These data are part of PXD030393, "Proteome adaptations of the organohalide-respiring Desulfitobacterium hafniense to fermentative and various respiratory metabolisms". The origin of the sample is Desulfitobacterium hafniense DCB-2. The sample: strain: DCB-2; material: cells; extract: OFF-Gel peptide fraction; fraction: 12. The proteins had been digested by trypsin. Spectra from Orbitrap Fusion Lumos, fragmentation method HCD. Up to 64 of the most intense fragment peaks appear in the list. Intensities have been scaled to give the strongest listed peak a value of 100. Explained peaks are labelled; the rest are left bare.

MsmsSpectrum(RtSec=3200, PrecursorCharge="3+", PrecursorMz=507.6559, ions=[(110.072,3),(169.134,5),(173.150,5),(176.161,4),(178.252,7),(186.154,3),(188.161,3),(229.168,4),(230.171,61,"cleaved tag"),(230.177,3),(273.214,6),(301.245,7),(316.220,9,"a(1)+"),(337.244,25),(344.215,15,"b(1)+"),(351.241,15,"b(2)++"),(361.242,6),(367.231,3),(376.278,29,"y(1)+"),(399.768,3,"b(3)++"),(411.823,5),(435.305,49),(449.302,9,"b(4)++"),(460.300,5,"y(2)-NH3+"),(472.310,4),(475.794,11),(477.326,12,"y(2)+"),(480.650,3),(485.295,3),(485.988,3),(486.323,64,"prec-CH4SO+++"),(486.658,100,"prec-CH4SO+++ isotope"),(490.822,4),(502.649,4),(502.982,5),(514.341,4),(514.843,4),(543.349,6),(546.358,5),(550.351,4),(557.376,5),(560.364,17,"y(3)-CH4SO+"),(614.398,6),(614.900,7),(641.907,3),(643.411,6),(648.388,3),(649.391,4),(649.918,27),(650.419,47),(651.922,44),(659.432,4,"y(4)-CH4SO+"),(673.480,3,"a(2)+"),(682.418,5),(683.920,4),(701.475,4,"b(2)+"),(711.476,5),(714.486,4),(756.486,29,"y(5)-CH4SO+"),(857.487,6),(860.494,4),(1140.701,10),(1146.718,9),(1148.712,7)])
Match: (+229.16)-NK(+229.16)PVM(+15.99)TK(+229.16) [80%]
Measured neutral mass: 1519.946 Da